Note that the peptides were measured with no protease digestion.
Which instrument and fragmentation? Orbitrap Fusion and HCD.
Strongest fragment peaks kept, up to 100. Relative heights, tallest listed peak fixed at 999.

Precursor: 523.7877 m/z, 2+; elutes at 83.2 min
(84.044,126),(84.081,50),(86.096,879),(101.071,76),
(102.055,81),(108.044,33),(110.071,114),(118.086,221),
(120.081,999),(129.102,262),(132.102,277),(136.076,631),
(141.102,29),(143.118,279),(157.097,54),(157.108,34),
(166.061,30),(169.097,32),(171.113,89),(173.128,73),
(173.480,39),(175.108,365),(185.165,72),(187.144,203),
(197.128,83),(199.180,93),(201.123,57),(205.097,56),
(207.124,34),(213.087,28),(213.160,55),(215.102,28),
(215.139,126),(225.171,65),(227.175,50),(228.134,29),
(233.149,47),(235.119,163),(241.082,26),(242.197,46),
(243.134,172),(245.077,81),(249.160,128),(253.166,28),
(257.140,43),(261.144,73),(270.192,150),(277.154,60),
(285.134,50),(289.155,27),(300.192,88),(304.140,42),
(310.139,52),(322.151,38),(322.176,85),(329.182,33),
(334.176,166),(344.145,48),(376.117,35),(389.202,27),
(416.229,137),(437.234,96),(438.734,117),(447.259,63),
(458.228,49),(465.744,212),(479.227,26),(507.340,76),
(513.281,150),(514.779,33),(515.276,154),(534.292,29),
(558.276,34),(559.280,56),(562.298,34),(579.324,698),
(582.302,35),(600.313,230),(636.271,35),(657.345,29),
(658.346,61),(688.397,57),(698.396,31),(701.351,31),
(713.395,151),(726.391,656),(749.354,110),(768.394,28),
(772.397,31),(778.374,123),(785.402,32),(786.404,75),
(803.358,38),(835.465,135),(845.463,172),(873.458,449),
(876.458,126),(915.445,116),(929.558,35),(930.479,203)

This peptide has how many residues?
Peptide length = 9 residues.

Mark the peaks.
- y1, 132.102
- y3, 416.229
- y4, 513.281
- y5, 600.313
- y6, 713.395
- y7, 876.458
- y7²⁺, 438.734
- b2, 171.113
- b3, 334.176
- b4, 447.259
- b5, 534.292
- y5-H2O, 582.302
- a2, 143.118
- parent-H2O²⁺, 514.779
- parent-NH3²⁺, 515.276
- int SPH-H2O, 304.140
- int SPH, 322.151
- immonium L/I, 86.096
- immonium H, 110.071
- immonium F, 120.081
- immonium Y, 136.076

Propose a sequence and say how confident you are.
1. GLYLSPHFL (confidence 0.99)
Another precursor seems to contribute: RLPPDFFGV (2+), giving y1 118.086, y2 175.108, b2 270.192, y3 322.176, b5 579.324, b6 726.391, y7 778.374, b7 873.458, b8 930.479